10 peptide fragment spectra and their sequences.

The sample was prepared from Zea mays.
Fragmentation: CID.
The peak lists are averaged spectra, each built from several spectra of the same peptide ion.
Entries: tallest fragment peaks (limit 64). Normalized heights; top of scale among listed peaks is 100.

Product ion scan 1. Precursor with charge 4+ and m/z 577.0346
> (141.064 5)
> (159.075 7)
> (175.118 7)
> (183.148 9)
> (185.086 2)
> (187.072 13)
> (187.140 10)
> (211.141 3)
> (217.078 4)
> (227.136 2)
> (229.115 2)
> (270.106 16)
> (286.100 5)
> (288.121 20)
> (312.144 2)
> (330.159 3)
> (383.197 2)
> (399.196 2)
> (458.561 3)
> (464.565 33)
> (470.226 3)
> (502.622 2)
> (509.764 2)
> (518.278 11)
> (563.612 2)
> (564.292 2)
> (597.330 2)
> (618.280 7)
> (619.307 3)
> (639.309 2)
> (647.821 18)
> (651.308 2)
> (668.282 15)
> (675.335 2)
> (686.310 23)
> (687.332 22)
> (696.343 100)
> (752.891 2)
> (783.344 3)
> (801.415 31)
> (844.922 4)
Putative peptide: GETLDTSPLPGSDSFEANRRR (very strong)
Calculated mass: 2304.1095 Da
Cleavages seen: 9 of 20
Stretches of unproven order: G1-E2, L4-T6, S7-P8, S12-D13, S14-R20
Fragment annotation: 696.343 y12^2 | 464.565 y12^3 | 686.310 b7-18 | 687.332 y12-18^2 | 288.121 b3 | 647.821 y11^2 | 270.106 b3-18 | 187.072 b2 | 518.278 y8^2 | 183.148 int PL-28 | 175.118 y1 | 159.075 a2 | 217.078 int DT | 844.922 y15^2 | 211.141 int PL | 619.307 y10^2 | 783.344 b8-18 | 229.115 int LD | 383.197 b4-18 | 509.764 y8-17^2 | 563.612 y15^3 | 639.309 y11-17^2 | 752.891 y13^2

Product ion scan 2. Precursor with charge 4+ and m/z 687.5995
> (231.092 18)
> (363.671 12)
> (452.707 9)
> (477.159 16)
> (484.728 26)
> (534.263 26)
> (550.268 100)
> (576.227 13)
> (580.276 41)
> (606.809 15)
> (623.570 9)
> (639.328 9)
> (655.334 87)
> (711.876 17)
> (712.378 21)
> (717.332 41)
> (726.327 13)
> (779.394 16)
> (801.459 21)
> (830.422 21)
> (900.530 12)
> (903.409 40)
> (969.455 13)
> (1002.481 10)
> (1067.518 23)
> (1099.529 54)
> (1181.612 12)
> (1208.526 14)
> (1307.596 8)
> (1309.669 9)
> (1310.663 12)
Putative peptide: EEPFMVHNLEVIPLPVWHGQGYR (strong)
Calculated mass: 2746.3690 Da
Cleavages seen: 9 of 22
Stretches of unproven order: P3-V11, G19-R23
Fragment annotation: 550.268 y9^2 | 655.334 y11^2 | 1099.529 y9 | 580.276 y5 | 717.332 y6 | 903.409 y7 | 830.422 y21^3 | 712.378 y12^2 isotope | 231.092 a2 | 711.876 y12^2 | 606.809 y10^2 | 1208.526 b10-18 | 726.327 int PFMVHN | 1310.663 y11 isotope | 1002.481 y8 | 1309.669 y11 | 1307.596 b11-18

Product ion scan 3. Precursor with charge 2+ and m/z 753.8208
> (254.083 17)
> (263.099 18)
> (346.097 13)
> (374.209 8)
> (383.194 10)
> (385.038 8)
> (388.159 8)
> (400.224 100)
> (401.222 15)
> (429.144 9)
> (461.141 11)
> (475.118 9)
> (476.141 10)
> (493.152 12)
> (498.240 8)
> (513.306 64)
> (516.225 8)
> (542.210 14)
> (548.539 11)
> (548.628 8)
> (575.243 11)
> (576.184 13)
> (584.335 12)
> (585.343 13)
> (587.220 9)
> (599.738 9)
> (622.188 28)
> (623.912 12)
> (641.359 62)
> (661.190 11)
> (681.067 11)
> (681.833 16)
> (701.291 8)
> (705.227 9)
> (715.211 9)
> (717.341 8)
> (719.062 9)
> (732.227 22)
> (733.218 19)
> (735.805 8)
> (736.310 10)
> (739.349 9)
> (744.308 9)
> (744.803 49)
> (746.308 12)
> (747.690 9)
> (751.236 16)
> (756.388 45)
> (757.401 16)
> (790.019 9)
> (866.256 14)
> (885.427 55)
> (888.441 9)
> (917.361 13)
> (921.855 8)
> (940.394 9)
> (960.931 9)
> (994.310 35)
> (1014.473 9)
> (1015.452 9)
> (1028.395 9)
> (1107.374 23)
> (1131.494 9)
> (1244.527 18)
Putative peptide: FDDDEEDGALPQR (very strong)
Calculated mass: 1505.6270 Da
Cleavages seen: 8 of 12
Stretches of unproven order: F1-D2, P11-R13
Fragment annotation: 400.224 y3 | 513.306 y4 | 641.359 y6 | 885.427 y8 | 744.803 p-18^2 | 756.388 y7 | 994.310 b9 | 622.188 b5 | 1107.374 b10 | 733.218 b6-18 | 263.099 b2 | 1244.527 y11 | 751.236 b6 | 757.401 y7 isotope | 401.222 y3 isotope | 866.256 b7 | 584.335 y5 | 493.152 b4 | 383.194 y3-17 | 475.118 int DDDE | 739.349 y7-17 | 1014.473 y9

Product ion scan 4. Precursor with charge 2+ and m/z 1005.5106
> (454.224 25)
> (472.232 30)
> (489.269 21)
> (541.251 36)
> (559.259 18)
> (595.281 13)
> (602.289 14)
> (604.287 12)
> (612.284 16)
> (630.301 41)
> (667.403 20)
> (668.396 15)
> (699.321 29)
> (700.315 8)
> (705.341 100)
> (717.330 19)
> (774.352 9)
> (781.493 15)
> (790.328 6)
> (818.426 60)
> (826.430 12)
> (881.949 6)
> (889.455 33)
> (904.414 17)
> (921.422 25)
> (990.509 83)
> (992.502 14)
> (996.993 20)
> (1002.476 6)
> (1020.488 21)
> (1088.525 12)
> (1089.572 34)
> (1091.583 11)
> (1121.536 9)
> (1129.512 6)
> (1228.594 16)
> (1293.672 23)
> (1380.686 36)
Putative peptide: ETAGLSASGFVTAITDSLNR (very strong)
Calculated mass: 2009.0065 Da
Cleavages seen: 13 of 19
Stretches of unproven order: E1-G4, S17-R20
Fragment annotation: 705.341 y6 | 990.509 y9 | 818.426 y7 | 630.301 b7 | 541.251 b6-18 | 1380.686 y13 | 1089.572 y10 | 889.455 y8 | 472.232 b5 | 699.321 b8-18 | 454.224 b5-18 | 921.422 b10 | 1293.672 y12 | 489.269 y4 | 1020.488 b11 | 996.993 p-17^2 | 717.330 b8 | 559.259 b6 | 612.284 b7-18 | 992.502 a11 | 604.287 y5 | 826.430 y16^2 | 774.352 b9 | 1121.536 b12 | 700.315 b8-18 isotope | 1002.476 b11-18 | 881.949 y18-17^2

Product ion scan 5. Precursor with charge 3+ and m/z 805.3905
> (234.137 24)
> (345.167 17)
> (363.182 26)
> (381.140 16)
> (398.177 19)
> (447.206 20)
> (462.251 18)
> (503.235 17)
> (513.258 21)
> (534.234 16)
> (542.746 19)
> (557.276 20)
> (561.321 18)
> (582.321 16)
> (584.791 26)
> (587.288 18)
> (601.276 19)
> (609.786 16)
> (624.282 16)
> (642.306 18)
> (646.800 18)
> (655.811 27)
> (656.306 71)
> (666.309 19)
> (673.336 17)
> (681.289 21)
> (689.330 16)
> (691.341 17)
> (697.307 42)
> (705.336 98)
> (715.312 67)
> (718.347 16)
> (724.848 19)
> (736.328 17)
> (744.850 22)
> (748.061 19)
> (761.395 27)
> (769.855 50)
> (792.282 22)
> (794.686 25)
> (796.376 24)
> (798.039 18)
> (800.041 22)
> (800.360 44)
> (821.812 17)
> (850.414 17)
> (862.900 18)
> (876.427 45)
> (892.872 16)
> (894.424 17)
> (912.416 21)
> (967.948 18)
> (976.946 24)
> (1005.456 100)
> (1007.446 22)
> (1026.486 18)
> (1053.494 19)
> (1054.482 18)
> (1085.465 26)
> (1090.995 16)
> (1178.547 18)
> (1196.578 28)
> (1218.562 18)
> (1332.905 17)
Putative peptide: EAEKQEPVDGLNVEDAEVVESK (very strong)
Calculated mass: 2413.1496 Da
Cleavages seen: 13 of 21
Stretches of unproven order: E1-E6, P7-D9, S21-K22
Fragment annotation: 1005.456 y9 | 705.336 b13^2 | 715.312 b6 | 769.855 b14^2 | 876.427 y8 | 697.307 b6-18 | 1196.578 b11 | 655.811 b12^2 | 761.395 y7 | 363.182 y3 | 234.137 y2 | 976.946 b18^2 | 447.206 b8-18^2 | 666.309 y12^2 | 398.177 b7-17^2 | 601.276 y11-17^2 | 862.900 b16^2 | 561.321 y5 | 1218.562 y11 | 646.800 b12-18^2 | 967.948 b18-18^2 | 1178.547 b11-18 | 462.251 y4 | 1026.486 b9 | 894.424 b8-17 | 345.167 y3-18 | 503.235 y9^2 | 673.336 y6-17 | 850.414 y16^2 | 1090.995 b20^2 | 609.786 y11^2

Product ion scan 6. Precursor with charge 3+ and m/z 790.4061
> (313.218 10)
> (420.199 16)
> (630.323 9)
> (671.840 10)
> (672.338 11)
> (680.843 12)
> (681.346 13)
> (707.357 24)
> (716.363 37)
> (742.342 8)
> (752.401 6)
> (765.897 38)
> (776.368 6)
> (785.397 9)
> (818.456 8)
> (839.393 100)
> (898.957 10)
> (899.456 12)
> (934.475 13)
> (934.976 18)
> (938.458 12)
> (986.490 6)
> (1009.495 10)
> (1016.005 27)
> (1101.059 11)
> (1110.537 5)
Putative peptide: FLHGLLHPADSATAVPGDFTFR (strong)
Calculated mass: 2368.1964 Da
Cleavages seen: 7 of 21
Stretches of unproven order: F1-H3, G4-H7, P8-A12, G17-R22
Fragment annotation: 839.393 y7 | 765.897 b15^2 | 716.363 b14^2 | 707.357 b14-18^2 | 420.199 y7^2 | 681.346 b13^2 isotope | 680.843 b13^2 | 938.458 y8 | 672.338 b13-18^2 isotope | 1009.495 y9 | 671.840 b13-18^2 | 630.323 b12^2 | 818.456 b7 | 742.342 y6 | 776.368 y15^2 | 986.490 y19^2 | 1110.537 y10

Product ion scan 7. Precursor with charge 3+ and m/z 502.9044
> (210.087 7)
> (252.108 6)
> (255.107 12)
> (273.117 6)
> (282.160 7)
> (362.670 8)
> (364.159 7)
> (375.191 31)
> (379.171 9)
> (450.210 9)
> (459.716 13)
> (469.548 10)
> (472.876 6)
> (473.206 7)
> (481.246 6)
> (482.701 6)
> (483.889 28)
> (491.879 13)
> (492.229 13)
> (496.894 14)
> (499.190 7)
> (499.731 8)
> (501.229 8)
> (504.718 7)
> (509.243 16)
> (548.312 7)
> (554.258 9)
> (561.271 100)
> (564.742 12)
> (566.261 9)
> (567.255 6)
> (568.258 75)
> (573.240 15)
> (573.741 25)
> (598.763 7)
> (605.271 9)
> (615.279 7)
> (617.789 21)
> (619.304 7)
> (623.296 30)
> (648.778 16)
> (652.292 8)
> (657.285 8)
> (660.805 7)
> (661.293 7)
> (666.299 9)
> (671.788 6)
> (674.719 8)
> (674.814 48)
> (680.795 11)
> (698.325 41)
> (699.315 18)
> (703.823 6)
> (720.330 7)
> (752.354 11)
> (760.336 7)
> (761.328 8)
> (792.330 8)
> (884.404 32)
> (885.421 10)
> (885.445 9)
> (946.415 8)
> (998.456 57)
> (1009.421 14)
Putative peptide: GTNVHNWHWAER (very strong)
Calculated mass: 1505.6912 Da
Cleavages seen: 9 of 11
Stretches of unproven order: A10-R12
Fragment annotation: 561.271 y4 | 568.258 y8^2 | 998.456 y7 | 674.814 y10^2 | 698.325 y5 | 884.404 y6 | 375.191 y3 | 623.296 b6 | 483.889 y11^3 | 617.789 y9^2 | 509.243 b5 | 496.894 p-18^3 | 492.229 b5-17 | 255.107 b3-18 | 885.421 y6 isotope | 605.271 b6-18 | 450.210 y10^3 | 666.299 y10-17^2 | 946.415 b8 | 792.330 b7-17 | 499.731 y7^2 | 273.117 b3 | 481.246 a5 | 252.108 int HN

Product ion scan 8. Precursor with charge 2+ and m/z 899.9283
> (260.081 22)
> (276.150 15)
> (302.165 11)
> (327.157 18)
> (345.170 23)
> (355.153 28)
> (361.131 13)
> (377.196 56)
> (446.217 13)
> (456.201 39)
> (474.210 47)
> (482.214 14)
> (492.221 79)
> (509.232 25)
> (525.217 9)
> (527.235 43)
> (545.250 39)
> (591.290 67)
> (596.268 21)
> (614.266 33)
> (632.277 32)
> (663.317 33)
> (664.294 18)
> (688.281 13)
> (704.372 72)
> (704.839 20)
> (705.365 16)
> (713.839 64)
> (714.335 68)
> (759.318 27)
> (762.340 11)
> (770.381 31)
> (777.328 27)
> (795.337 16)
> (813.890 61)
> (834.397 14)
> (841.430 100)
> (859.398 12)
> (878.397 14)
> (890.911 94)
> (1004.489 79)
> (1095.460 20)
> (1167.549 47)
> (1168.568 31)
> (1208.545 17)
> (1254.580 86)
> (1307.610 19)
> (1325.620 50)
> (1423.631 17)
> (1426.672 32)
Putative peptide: GDSLTASYYHLVDTEK (very strong)
Calculated mass: 1797.8421 Da
Cleavages seen: 13 of 15
Stretches of unproven order: G1-D2, E15-K16
Fragment annotation: 841.430 y7 | 890.911 p-18^2 | 1254.580 y10 | 1004.489 y8 | 492.221 y4 | 704.372 y6 | 714.335 y12^2 isotope | 591.290 y5 | 713.839 y12^2 | 813.890 y14^2 | 377.196 y3 | 1325.620 y11 | 1167.549 y9 | 474.210 b5 | 527.235 b6-18 | 456.201 b5-18 | 545.250 b6 | 663.317 y11^2 | 614.266 b7-18 | 1426.672 y12 | 632.277 b7 | 1168.568 y9 isotope | 770.381 y13^2 | 355.153 b4-18 | 777.328 b8-18 | 260.081 b3 | 1095.460 b10 | 704.839 y12-18^2 | 1307.610 b12 | 1208.545 b11 | 705.365 y6 isotope | 795.337 b8 | 276.150 y2 | 446.217 a5 | 762.340 b14^2 | 302.165 int SLT

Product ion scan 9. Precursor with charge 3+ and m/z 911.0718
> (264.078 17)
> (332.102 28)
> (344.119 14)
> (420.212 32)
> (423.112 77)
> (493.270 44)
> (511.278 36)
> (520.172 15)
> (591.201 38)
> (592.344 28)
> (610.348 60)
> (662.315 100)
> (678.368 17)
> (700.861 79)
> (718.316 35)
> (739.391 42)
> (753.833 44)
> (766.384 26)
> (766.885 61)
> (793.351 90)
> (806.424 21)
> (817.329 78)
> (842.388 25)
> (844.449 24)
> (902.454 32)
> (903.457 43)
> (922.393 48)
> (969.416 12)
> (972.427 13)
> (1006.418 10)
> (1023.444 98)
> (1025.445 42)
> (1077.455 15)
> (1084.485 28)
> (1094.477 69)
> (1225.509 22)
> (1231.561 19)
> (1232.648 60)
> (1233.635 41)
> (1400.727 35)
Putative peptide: GGPLSVVEYSEMDAAMATEMNQSTGR (strong)
Calculated mass: 2730.1935 Da
Cleavages seen: 11 of 25
Stretches of unproven order: G1-V6, S10-A15, N21-Q22, S23-R26
Fragment annotation: 662.315 y6 | 1023.444 y9 | 793.351 y7 | 1094.477 y10 | 610.348 b7 | 922.393 y8 | 493.270 b6-18 | 739.391 b8 | 511.278 b6 | 902.454 b9 | 420.212 y4 | 592.344 b7-18 | 1225.509 y11 | 1231.561 b12-18 | 1077.455 y10-17 | 1006.418 y9-17

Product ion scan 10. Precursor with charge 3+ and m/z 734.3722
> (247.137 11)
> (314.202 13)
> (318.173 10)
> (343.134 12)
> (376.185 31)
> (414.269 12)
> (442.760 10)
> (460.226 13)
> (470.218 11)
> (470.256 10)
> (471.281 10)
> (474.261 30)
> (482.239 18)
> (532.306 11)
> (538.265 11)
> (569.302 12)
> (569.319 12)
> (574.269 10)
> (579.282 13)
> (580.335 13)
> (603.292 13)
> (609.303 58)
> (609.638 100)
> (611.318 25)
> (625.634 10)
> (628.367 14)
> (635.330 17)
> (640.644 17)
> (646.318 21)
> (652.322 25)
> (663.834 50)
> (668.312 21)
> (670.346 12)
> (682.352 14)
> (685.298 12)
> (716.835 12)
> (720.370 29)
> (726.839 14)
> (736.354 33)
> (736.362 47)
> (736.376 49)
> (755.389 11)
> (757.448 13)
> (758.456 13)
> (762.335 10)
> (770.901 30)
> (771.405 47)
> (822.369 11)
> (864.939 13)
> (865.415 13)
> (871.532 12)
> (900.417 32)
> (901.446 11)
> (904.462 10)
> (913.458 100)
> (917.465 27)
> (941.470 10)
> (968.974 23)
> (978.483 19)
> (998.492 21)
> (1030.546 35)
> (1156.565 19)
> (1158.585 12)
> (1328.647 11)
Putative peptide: FVEPGMTLGLGTGSTAAHALDR (very strong)
Calculated mass: 2200.0947 Da
Cleavages seen: 13 of 21
Stretches of unproven order: F1-V2, G5-M6, G11-T12, S14-A16, A19-R22
Fragment annotation: 609.638 y19^3 isotope | 913.458 y19^2 | 609.303 y19^3 | 663.834 y14^2 | 736.376 y7-17 | 771.405 y16^2 isotope | 376.185 b3 | 474.261 y4 | 770.901 y16^2 | 720.370 y15^2 | 652.322 y20^3 | 611.318 y5 | 968.974 y20-18^2 | 998.492 y10 | 1156.565 y12 | 635.330 y13^2 | 682.352 y6 | 864.939 y18^2 | 247.137 b2 | 904.462 y19-18^2 | 941.470 y9 | 762.335 b7